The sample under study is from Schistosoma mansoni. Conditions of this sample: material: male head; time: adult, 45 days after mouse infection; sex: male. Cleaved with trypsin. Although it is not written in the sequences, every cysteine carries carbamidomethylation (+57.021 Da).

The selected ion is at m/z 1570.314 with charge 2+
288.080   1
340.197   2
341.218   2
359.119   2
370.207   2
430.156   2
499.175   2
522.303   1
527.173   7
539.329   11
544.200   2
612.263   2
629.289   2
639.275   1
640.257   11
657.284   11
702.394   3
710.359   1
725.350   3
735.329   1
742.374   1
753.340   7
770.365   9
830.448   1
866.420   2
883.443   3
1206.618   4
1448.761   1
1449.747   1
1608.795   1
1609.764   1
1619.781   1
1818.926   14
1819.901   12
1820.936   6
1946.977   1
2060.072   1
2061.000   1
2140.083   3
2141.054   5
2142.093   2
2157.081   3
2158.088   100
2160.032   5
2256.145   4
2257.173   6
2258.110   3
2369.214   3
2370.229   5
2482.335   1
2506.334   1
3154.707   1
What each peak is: 539.329 y5+; 702.394 y6+ +Y; 830.448 y7+ +Q; 1206.618 y10+ +TFQ; 1448.761 y12+ +LE; 1608.795 y13+ +C; 1818.926 y15+ +PL; 1946.977 y16+ +K; 2158.088 y18+ +PN; 2257.173 y19+ +V; 2370.229 y20+ +L; 288.080 b3+ +N[+0.9840]GD; 359.119 b4+ +A; 430.156 b5+ +A; 544.200 b6+ +N; 657.284 b7+ +I; 770.365 b8+ +L; 883.443 b9+ +L; 522.303 y5-NH3+; 2140.083 y18-H2O+; 2141.054 y18-NH3+; 527.173 b6-NH3+; 639.275 b7-H2O+; 640.257 b7-NH3+; 753.340 b8-NH3+; 866.420 b9-NH3+; 629.289 a7+; 742.374 a8+; 340.197 internal PNK; 341.218 internal NIL; 370.207 internal AANI; 710.359 internal PNKPLC
Proposed sequence: N[+0.9840]GDAANILLVPNKPLCLETFQQYPPLGR
Estimated confidence: good, 85%
Modifications: deamidation on N1
Theoretical neutral mass: 3138.6172 Da
Bonds covered: 16 of 27
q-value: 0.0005
Neutral mass: 3138.613 Da
Order taken from the database: N1-D3, P11-N12, P14-L15, L17-E18, T19-Q21, P24-R28